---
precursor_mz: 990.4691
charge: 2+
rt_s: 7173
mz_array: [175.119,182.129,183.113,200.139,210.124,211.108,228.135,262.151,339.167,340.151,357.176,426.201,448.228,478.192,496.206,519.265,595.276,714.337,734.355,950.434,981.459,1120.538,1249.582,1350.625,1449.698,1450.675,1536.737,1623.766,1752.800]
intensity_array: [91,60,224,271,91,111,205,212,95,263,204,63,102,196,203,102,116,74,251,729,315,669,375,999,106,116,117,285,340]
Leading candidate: QVESSVTEGLSESQAWSR
Reliability: 0.99
Mods: none; Formula: C82H130N24O33; Monoisotopic mass: 1978.9232 Da; Precursor error: +0.2 ppm; Intensity explained: 87%; Cleavages seen: 13 of 17; Protein match: Photosystem II CP47 reaction center protein (psbB, A0T0P5); Location: 287-304; Observed mass: 1978.924 Da
Matched peaks: 1350.63 y12, 950.43 y8, 1120.54 y10, 1249.58 y11, 1752.80 y16, 981.46 precursor-18^2, 1623.77 y15, 200.14 a2, 340.15 b3-17, 734.36 y6, 262.15 y2, 228.14 b2, 357.18 b3, 1536.74 y14, 211.11 b2-17, 1449.70 y13, 448.23 y3, 519.27 y4, 339.17 b3-18, 175.12 y1, 210.12 b2-18, 714.34 b7-17, 426.20 b4-18

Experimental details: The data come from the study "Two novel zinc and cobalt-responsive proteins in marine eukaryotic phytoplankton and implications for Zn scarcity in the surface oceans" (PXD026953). The study asks how marine diatoms respond at the proteome level to scarce zinc and cobalt, and identifies two Zn/Co responsive proteins (ZCRP-A and ZCRP-B). In this dataset, Thalassiosira pseudonana cultures grown with added zinc (no cobalt) or with a range of added cobalt (no zinc) were analysed by label-free global proteomics. Log-phase biomass pooled from duplicate cultures; SDS/HEPES lysis, DTT/iodoacetamide, magnetic bead (SP3-like) cleanup, overnight trypsin digestion; reverse-phase LC-MS/MS on a Q Exactive, technical triplicate injections, spectral counting. Sample conditions: organism: Thalassiosira pseudonana; strain: CCMP1335; material: whole cells; treatment: zinc added (no cobalt); time: log phase; medium: EDTA-buffered trace metal seawater medium. The digestion used trypsin. Data acquired on Q Exactive.